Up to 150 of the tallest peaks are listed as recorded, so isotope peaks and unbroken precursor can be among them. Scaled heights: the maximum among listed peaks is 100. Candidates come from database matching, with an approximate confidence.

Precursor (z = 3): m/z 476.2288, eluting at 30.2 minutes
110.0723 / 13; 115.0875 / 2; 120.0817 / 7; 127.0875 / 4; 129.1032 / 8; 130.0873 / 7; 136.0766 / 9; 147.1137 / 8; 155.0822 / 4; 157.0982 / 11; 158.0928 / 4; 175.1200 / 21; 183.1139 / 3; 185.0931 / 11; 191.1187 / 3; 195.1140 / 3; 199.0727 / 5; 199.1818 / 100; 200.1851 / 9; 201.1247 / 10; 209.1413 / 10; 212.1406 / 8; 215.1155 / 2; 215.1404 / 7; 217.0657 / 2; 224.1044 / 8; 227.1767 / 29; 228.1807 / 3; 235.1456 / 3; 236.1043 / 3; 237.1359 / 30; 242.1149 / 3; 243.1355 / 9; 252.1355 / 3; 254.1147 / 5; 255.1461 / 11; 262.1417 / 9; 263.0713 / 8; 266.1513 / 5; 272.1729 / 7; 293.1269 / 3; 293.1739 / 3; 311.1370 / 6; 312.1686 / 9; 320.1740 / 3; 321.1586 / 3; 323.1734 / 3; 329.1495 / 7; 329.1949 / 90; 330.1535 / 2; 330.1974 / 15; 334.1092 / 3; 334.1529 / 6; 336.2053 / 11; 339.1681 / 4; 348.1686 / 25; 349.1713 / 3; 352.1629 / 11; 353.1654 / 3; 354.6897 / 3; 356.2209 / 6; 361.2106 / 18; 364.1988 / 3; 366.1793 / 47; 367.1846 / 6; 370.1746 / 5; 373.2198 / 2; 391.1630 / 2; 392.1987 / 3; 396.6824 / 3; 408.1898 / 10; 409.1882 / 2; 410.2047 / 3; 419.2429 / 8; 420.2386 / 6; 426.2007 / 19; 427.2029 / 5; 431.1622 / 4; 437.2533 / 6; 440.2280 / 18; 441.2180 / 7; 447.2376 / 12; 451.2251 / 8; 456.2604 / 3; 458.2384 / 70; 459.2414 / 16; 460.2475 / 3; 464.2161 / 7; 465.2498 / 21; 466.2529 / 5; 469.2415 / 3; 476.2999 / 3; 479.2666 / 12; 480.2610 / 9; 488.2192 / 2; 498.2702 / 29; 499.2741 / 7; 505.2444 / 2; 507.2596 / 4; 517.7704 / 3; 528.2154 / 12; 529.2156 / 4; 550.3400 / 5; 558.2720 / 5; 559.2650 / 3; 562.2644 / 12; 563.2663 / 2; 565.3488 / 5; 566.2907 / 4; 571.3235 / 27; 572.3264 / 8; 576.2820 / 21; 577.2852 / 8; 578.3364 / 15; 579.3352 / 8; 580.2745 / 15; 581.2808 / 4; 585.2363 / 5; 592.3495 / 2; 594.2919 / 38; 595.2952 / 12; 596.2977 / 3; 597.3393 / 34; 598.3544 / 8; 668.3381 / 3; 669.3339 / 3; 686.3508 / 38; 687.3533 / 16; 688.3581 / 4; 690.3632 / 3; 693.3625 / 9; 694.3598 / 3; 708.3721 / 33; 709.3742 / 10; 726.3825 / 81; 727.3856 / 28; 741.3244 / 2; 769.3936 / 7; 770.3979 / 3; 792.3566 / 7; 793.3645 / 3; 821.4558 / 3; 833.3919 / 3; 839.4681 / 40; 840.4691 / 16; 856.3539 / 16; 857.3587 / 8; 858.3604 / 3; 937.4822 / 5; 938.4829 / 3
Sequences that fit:
1. SPSGPPAM(ox)DLEGPR [confident, 99%]
Modifications: oxidation on M8
Calculated mass: 1425.6558 Da
Precursor mass error: +6.1 ppm
Backbone bonds with an ion: 10 of 13
Organism: Homo sapiens
Observed mass: 1425.665 Da
Residues the ladder does not order: S1-P2, S3-G4, P6-A7
Interpreted peaks:
  329.1949 y3
  458.2384 y4
  594.2919 b7
  686.3508 y6
  571.3235 y5
  576.2820 b7-H2O
  175.1200 y1
  426.2007 b5
  440.2280 y4-H2O
  856.3539 b9
  459.2414 y4 13C
  687.3533 y6 13C
  330.1974 y3 13C
  528.2154 internal PPAM(ox)D
  595.2952 b7 13C
  185.0931 b2
  255.1461 y2-NH3
  157.0982 a2
  408.1898 b5-H2O
  312.1686 y3-NH3
  224.1044 internal PSG-H2O
  857.3587 b9 13C
  572.3264 y5 13C
  577.2852 b7-H2O 13C
  329.1495 b4
  272.1729 y2
  769.3936 y7-CH4SO
  792.3566 b9-CH4SO
  311.1370 b4-H2O
  937.4822 y9-CH4SO
  266.1513 internal PPA
  254.1147 b3-H2O
  427.2029 b5 13C
  507.2596 internal PSGPPA
  529.2156 internal PPAM(ox)D 13C
  431.1622 internal PAM(ox)D
  339.1681 internal PSGP
  158.0928 y1-NH3
  688.3581 y6 13C2
  596.2977 b7 13C2
  938.4829 y9-CH4SO 13C
  770.3979 y7-CH4SO 13C
  668.3381 y6-H2O
  252.1355 internal GPP
  242.1149 internal PSG
  858.3604 b9 13C2
  833.3919 y7
  334.1092 internal AM(ox)D
  793.3645 b9-CH4SO 13C
  460.2475 y4 13C2
  323.1734 internal GPPA
  505.2444 b6-H2O
  330.1535 b4 13C
  741.3244 b8

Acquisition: Taxonomy: Homo sapiens. Digest: trypsin. The method of fragmentation was HCD.